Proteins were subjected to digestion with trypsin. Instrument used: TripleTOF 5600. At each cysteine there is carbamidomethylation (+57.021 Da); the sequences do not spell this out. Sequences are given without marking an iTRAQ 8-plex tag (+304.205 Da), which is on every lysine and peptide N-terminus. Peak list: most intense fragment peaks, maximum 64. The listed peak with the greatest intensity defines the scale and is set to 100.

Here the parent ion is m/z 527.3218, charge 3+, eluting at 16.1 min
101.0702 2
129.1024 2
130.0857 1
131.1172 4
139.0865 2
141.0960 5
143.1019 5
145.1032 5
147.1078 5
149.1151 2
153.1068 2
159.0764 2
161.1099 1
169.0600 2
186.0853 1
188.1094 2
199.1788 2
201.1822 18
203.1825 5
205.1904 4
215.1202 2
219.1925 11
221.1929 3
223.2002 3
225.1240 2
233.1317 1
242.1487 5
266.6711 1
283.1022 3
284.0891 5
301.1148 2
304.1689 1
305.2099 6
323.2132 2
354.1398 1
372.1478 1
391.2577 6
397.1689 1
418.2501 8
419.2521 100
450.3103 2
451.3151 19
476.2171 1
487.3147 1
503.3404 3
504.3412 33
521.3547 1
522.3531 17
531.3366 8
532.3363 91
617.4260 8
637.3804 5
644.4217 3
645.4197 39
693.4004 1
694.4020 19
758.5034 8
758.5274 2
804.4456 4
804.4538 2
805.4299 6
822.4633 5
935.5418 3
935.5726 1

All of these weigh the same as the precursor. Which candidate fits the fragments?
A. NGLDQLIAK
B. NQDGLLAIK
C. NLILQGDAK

C, which is NLILQGDAK. A count of matched b and y ions gives 3 for A, 2 for B and 10 for C.

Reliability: 99%
Fragment annotation: 101.0702 (immonium Q) | 186.0853 (int(QG)) | 242.1487 (int(LQ)) | 301.1148 (int(QGD)) | 305.2099 (intact tag) | 372.1478 (int(QGDA)) | 391.2577 (a1) | 419.2521 (b1) | 451.3151 (y1) | 504.3412 (a2) | 522.3531 (y2) | 532.3363 (b2) | 617.4260 (a3) | 637.3804 (y3) | 645.4197 (b3) | 694.4020 (y4) | 758.5034 (b4) | 804.4538 (y5-H2O) | 805.4299 (y5-NH3) | 822.4633 (y5) | 935.5418 (y6)